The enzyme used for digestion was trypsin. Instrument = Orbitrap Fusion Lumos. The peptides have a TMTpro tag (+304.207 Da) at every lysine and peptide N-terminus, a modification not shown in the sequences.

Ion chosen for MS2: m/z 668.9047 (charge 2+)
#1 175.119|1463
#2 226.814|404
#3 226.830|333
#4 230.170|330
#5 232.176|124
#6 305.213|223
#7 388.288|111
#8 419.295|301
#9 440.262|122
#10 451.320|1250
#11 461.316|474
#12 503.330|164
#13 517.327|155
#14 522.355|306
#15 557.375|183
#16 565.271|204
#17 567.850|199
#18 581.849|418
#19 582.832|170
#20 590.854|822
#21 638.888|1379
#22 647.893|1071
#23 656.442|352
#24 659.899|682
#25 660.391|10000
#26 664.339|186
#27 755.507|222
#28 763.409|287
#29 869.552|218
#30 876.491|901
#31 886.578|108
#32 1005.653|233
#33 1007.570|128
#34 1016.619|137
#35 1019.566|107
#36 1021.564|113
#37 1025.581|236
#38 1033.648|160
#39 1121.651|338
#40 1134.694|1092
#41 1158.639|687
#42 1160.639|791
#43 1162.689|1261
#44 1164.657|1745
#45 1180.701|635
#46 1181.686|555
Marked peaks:
175.12: y1 +R
565.27: y5
664.34: y6 +V
763.41: y7 +V
876.49: y8 +L
461.32: b1 +R
886.58: b6
1033.65: b7 +F
517.33: b7++
1162.69: b8 +E
581.85: b8++
557.38: b2-NH3
656.44: b3-NH3
755.51: b4-NH3
869.55: b6-NH3
1016.62: b7-NH3
1005.65: a7
1134.69: a8
659.90: p-H2O++
660.39: p-NH3++
305.21: whole tag
Putative IDs:
#1 RLVVGGFER [very high]
Chemical formula: C54[13C]7H102N16[15N]2O15
Precursor mass error: +0.1 ppm
Backbone bonds with an ion: 7 of 8
Neutral mass: 1335.795 Da
Order not fixed by the main ion series: none